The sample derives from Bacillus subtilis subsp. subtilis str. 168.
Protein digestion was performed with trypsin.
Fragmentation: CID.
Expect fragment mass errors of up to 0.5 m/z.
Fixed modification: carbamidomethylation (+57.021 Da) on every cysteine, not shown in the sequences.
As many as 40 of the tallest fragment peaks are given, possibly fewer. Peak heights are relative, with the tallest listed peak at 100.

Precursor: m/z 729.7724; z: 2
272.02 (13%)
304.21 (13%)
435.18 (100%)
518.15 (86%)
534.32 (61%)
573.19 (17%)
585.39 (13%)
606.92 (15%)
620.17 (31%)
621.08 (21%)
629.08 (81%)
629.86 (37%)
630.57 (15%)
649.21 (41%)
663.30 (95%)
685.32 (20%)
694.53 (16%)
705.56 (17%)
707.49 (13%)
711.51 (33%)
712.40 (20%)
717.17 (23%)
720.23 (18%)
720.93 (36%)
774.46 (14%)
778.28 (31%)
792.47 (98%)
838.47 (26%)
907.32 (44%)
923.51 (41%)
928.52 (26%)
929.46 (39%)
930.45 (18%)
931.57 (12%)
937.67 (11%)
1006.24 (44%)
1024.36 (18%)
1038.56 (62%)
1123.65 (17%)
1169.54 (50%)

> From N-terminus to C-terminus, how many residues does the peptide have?
It contains 11 residues.

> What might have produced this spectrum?
1. ECMDMEEVMER (0.99)

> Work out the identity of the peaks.
272.02 = b2-H2O | 304.21 = y2 | 435.18 = y3 | 518.15 = b4-H2O | 534.32 = y4 | 585.39 = y9 2+ | 649.21 = b5-H2O | 663.30 = y5 | 720.93 = parent-H2O 2+ | 774.46 = y6-H2O | 778.28 = b6-H2O | 792.47 = y6 | 907.32 = b7-H2O | 923.51 = y7 | 1024.36 = b8 | 1038.56 = y8 | 1169.54 = y9

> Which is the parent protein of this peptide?
Uncharacterized UDP-glucosyltransferase YdhE (ydhE, O05496), residues 375 to 385.

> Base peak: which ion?
m/z 435.18 is identified as y3, representing the last 3 residues (MER), charge 1+.